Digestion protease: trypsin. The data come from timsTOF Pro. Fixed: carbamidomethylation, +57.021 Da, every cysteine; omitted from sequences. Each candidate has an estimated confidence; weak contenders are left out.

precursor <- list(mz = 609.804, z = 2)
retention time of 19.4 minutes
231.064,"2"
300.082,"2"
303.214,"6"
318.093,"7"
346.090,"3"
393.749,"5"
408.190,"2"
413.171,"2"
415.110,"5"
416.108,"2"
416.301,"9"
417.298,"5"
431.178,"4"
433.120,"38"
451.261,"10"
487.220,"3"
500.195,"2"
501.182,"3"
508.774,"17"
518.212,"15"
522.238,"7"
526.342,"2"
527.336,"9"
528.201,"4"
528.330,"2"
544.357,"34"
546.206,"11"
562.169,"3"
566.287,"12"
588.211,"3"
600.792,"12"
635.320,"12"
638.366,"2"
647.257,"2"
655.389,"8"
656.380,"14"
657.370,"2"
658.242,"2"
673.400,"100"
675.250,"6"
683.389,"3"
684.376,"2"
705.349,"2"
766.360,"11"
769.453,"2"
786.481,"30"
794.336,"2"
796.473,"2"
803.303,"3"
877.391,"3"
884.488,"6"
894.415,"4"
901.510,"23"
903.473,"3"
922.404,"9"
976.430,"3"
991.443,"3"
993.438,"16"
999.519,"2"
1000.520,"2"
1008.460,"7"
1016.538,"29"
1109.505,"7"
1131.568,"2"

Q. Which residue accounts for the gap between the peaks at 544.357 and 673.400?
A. The distance between the peaks is 129.043, which fits the residue mass of glutamate (E), 129.043.

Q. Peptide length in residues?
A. A total of 10 residues.

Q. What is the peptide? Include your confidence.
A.
1. SDDDIEQLKR (0.99)

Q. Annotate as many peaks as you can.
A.
m/z 300.08: b3-H2O
m/z 303.21: y2
m/z 318.09: b3
m/z 346.09: int(DDD)
m/z 393.75: y6++
m/z 415.11: b4-H2O
m/z 416.30: y3
m/z 433.12: b4
m/z 451.26: y7++
m/z 508.77: y8++
m/z 518.21: a5
m/z 527.34: y4-NH3
m/z 528.20: b5-H2O
m/z 544.36: y4
m/z 546.21: b5
m/z 566.29: y9++
m/z 600.79: precursor-H2O++
m/z 647.26: a6
m/z 655.39: y5-H2O
m/z 656.38: y5-NH3
m/z 673.40: y5
m/z 675.25: b6
m/z 769.45: y6-NH3
m/z 786.48: y6
m/z 803.30: b7
m/z 884.49: y7-NH3
m/z 901.51: y7
m/z 999.52: y8-NH3
m/z 1016.54: y8
m/z 1131.57: y9